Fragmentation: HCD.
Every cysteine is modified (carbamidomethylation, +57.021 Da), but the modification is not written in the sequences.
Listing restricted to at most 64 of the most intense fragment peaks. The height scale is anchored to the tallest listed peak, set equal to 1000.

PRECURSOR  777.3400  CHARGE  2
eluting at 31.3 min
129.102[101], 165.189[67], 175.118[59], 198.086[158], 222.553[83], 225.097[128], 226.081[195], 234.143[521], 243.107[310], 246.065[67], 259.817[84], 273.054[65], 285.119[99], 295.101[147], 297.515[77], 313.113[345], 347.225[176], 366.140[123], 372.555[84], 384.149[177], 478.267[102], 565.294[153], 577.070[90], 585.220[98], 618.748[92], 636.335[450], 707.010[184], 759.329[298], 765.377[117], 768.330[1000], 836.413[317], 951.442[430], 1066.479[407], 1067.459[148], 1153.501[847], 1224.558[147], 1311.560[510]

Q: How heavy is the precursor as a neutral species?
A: By the relation M = (m/z − 1.00728) × 2, M is 1552.665 Da.

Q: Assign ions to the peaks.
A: 234.143 [y2+] | 347.225 [y3+] | 478.267 [y4+] | 565.294 [y5+] | 636.335 [y6+] | 765.377 [y7+] | 836.413 [y8+] | 951.442 [y9+] | 1066.479 [y10+] | 1153.501 [y11+] | 1311.560 [y13+] | 243.107 [b2+] | 129.102 [y1-H2O+] | 225.097 [b2-H2O+] | 226.081 [b2-NH3+] | 313.113 [b3-NH3+] | 384.149 [b4-NH3+] | 585.220 [b6-H2O+] | 768.330 [precursor-H2O++]

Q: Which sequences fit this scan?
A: QNSASDDAEASMISK
Assignment confidence: 0.99

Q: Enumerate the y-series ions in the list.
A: y2, y3, y4, y5, y6, y7, y8, y9, y10, y11 and y13.

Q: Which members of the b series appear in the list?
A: b2.